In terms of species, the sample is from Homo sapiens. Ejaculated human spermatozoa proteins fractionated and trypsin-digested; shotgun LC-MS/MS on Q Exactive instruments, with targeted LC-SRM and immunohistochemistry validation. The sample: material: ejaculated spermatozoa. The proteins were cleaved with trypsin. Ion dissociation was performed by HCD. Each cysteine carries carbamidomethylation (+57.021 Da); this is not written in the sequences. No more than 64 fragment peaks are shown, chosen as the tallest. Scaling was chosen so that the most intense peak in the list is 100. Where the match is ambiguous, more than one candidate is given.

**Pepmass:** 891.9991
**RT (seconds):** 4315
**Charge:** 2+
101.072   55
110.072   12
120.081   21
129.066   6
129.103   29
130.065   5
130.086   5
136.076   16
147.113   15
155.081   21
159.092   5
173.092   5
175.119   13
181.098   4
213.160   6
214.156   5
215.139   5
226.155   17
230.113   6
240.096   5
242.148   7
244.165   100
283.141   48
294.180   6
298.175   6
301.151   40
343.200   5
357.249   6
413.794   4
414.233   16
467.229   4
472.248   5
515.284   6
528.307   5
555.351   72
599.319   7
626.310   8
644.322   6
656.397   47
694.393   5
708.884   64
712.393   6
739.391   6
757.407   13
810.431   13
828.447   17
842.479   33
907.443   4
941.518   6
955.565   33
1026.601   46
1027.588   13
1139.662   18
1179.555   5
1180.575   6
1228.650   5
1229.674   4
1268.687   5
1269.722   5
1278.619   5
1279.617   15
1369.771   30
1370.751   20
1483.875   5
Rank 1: ATQITELALWTPTLPK, 90%
Mods: none; Chemical formula: C83H135N19O24; Bonds covered: 13 of 15; Source protein: Radial spoke head 1 homolog (RSPH1, Q8WYR4); Organism: Homo sapiens; Neutral mass: 1781.984 Da
Peak assignments:
244.165 → y2
555.351 → y5
101.072 → Imm-Q
283.141 → b3-H2O
656.397 → y6
1026.601 → y9
301.151 → b3
842.479 → y7
955.565 → y8
1369.771 → y12
129.103 → y1-H2O
155.081 → b2-H2O
226.155 → y2-H2O
828.447 → b8
414.233 → b4
147.113 → y1
810.431 → b8-H2O
757.407 → b7
626.310 → b6-H2O
242.148 → int QI
739.391 → b7-H2O
941.518 → b9
357.249 → y3
644.322 → b6
230.113 → int TQ
515.284 → b5
130.086 → y1-NH3
1228.650 → b11
159.092 → Imm-W
214.156 → int QI-CO
215.139 → int IT
343.200 → int TQI
173.092 → b2